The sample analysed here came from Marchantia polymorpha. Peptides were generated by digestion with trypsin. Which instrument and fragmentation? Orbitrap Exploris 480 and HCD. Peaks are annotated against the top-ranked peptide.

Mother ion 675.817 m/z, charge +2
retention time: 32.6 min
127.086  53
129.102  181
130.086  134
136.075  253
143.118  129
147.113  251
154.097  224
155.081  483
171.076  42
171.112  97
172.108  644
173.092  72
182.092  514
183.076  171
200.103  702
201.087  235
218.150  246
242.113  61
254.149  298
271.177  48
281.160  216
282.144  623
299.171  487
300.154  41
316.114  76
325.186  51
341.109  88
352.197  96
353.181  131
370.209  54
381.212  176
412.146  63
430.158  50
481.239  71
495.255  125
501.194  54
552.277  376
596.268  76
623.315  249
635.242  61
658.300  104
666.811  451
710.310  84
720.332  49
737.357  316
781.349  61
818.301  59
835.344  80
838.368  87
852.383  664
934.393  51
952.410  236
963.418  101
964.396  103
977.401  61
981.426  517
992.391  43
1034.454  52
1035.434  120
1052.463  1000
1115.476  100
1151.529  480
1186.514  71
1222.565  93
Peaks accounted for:
147.113	y1
218.150	y2
381.212	y3
495.255	y4
552.277	y5
623.315	y6
737.357	y7
852.383	y8
981.426	y9
1052.463	y10
1151.529	y11
1222.565	y12
200.103	b2
299.171	b3
370.209	b4
129.102	y1-H2O
130.086	y1-NH3
720.332	y7-NH3
963.418	y9-H2O
964.396	y9-NH3
1034.454	y10-H2O
1035.434	y10-NH3
182.092	b2-H2O
183.076	b2-NH3
281.160	b3-H2O
282.144	b3-NH3
352.197	b4-H2O
353.181	b4-NH3
481.239	b5-H2O
596.268	b6-H2O
710.310	b7-H2O
781.349	b8-H2O
838.368	b9-H2O
952.410	b10-H2O
1115.476	b11-H2O
1186.514	b12-H2O
172.108	a2
271.177	a3
666.811	p-H2O++
143.118	AV-CO internal
171.112	AV internal
173.092	AE-CO internal
201.087	AE internal
300.154	VAE internal
316.114	AED internal
430.158	AEDN internal
136.075	Y immonium
What it could be:
1. QAVAEDNAGNYAK (0.99)
Modified residues: none | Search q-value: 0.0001 | Protein: Vesicle-fusing ATPase (AXG93_1847s1450, A0A176VH70) | Protein positions: 396-408 | Protein's organism: Marchantia polymorpha